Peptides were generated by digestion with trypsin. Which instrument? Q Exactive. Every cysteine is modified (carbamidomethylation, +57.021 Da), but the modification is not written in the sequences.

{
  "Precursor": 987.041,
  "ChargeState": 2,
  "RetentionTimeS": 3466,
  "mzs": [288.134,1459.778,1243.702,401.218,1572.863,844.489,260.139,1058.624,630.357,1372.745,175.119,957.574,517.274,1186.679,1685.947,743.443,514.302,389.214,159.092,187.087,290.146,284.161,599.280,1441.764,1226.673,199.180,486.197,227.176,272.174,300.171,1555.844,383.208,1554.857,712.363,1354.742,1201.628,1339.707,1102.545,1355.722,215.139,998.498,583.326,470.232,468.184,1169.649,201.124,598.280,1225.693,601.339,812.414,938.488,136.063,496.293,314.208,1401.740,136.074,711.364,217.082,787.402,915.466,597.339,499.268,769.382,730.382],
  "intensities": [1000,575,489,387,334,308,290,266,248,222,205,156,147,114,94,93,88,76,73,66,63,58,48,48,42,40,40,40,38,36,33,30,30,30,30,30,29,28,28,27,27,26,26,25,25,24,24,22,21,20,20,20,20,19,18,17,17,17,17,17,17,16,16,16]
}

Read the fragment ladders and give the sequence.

Given a precursor m/z of 987.041 and a charge of 2+, the neutral mass equals 1972.067 Da.

y ladder from the C-terminus, baseline water + proton = 19.018:
y1 175.119: +156.101 = R
y2 290.146: +115.027 = D
y3 389.214: +99.068 = V
y4 517.274: +128.060 = Q
y5 630.357: +113.083 = L/I
y6 743.443: +113.086 = L/I
y7 844.489: +101.046 = T
y8 957.574: +113.085 = L/I
y9 1058.624: +101.050 = T
y10 1186.679: +128.055 = Q
y11 1243.702: +57.023 = G
y12 1372.745: +129.043 = E
y13 1459.778: +87.033 = S
y14 1572.863: +113.085 = L/I
y15 1685.947: +113.084 = L/I
Remainder from the last y ion to MH+: 287.13 = a mass that would fit M + R, or T + W

From the N-terminus, the b series, with one proton (1.007) as its origin:
b2 288.134: +287.127 = a mass that would fit M + R, or T + W
b3 401.218: +113.084 = L/I
b4 514.302: +113.084 = L/I
b5 601.339: +87.037 = S
b6 730.382: +129.043 = E
b7 787.402: +57.020 = G
b8 915.466: +128.064 = Q

These steps get as far as <gap 287.127>LLSEGQTLTLLQVDR, leaving the gaps open. Read L as L or I.

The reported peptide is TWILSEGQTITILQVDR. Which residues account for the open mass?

TW accounts for the 287.127 gap (calc. 287.127).
Peptide mass: 1972.063 Da (calculated).

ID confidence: near certain, 99%
Peak labels: 159.092: imm W | 175.119: y1 | 199.180: internal-IL-CO | 201.124: internal-LS | 215.139: internal-TI | 217.082: internal-SE | 227.176: internal-IL | 260.139: a2 | 272.174: internal-WI-CO | 288.134: b2 | 290.146: y2 | 300.171: internal-WI | 314.208: internal-ILS | 383.208: b3-H2O | 389.214: y3 | 401.218: b3 | 496.293: b4-H2O | 499.268: y4-H2O | 514.302: b4 | 517.274: y4 | 583.326: b5-H2O | 601.339: b5 | 630.357: y5 | 712.363: b6-H2O | 730.382: b6 | 743.443: y6 | 769.382: b7-H2O | 787.402: b7 | 844.489: y7 | 915.466: b8 | 957.574: y8 | 998.498: b9-H2O | 1058.624: y9 | 1169.649: y10-NH3 | 1186.679: y10 | 1225.693: y11-H2O | 1226.673: y11-NH3 | 1243.702: y11 | 1354.742: y12-H2O | 1355.722: y12-NH3 | 1372.745: y12 | 1441.764: y13-H2O | 1459.778: y13 | 1554.857: y14-H2O | 1555.844: y14-NH3 | 1572.863: y14 | 1685.947: y15